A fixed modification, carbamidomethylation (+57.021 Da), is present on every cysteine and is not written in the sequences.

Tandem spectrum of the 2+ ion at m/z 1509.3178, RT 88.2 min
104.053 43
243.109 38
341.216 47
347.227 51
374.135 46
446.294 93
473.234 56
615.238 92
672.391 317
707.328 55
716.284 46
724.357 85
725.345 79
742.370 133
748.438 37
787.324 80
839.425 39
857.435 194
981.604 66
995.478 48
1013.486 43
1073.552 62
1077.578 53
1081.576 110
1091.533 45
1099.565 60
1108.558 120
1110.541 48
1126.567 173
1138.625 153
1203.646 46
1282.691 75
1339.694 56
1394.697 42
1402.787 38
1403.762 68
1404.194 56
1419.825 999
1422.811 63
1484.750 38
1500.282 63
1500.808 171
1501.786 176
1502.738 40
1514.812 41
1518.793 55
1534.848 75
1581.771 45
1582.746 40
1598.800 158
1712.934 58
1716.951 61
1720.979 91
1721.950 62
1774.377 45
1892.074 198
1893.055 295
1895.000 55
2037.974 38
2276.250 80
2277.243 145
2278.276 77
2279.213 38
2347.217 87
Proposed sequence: LVQNGTEPSSLPFLDPNARPLVPEVSIK
Posterior probability: 90%
Modified residues: none
Monoisotopic mass: 3016.6233 Da
Precursor error: -0.8 ppm
Identified fragments: internal QN 243.109, b3 341.216, y3 347.227, y4 446.294, internal PFLD 473.234, y6 672.391, b7-H2O 724.357, b7-NH3 725.345, b7 742.370, b8 839.425, y9 981.604, b10-H2O 995.478, b10 1013.486, y20-NH3 2+ 1081.576, b11-H2O 1108.558, b11 1126.567, y21 2+ 1138.625, y13-NH3 1402.787, y13 1419.825, precursor-NH3 2+ 1500.808, y14 1534.848, b15-NH3 1581.771, b15 1598.800, y17 1892.074, y21 2276.250, y21 isotope 2277.243

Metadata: Material from Homo sapiens was analysed. The sample: extract: whole proteome; method: triplex SILAC (light/medium/heavy), basic reversed-phase fractionation, Q Exactive; silac mix: light lenalidomide 1 uM, medium lenalidomide 10 uM, heavy DMSO; fraction: 23. Protein cleavage by trypsin. The method of fragmentation was HCD.